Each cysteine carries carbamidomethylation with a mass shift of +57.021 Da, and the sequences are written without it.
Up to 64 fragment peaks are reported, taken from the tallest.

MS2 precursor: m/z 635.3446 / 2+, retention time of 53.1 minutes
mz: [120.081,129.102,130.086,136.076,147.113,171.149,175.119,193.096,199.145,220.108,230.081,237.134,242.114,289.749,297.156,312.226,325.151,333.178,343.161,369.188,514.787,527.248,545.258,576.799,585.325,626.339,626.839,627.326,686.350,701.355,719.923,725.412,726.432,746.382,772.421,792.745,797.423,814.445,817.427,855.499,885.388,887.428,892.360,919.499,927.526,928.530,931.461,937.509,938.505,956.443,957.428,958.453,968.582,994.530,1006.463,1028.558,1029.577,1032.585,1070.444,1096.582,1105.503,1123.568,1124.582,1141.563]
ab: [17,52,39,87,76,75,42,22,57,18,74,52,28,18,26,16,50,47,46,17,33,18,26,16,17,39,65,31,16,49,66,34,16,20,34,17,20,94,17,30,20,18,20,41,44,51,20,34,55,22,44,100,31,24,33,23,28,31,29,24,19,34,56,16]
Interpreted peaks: y1-H2O at 129.102, y1-NH3 at 130.086, y1 at 147.113, b2 at 242.114, b3-H2O at 325.151, y3 at 333.178, b3 at 343.161, int RPD at 369.188, y9 2+ at 514.787, y5-H2O at 527.248, y5 at 545.258, precursor-H2O 2+ at 626.339, precursor-NH3 2+ at 626.839, y6 at 701.355, y7-NH3 at 797.423, y7 at 814.445, b8-H2O at 919.499, y8 at 927.526, y8 13C at 928.530, b8 at 937.509, b9 at 994.530, b10 at 1123.568
Candidates, best first:
* [+27.9949]-VNTLIRPDGEK: 90%
Monoisotopic mass: 1268.6725 Da
Intensity explained: 40%
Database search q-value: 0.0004
Protein: Large ribosomal subunit protein uL23 (Rpl23a, P62751)
Species: Mus musculus

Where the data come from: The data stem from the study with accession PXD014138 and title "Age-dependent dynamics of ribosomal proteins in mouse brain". The sample was obtained from Mus musculus. Conditions of this sample: strain: CD-1 IGS. Protease: trypsin. Measured on Orbitrap Fusion.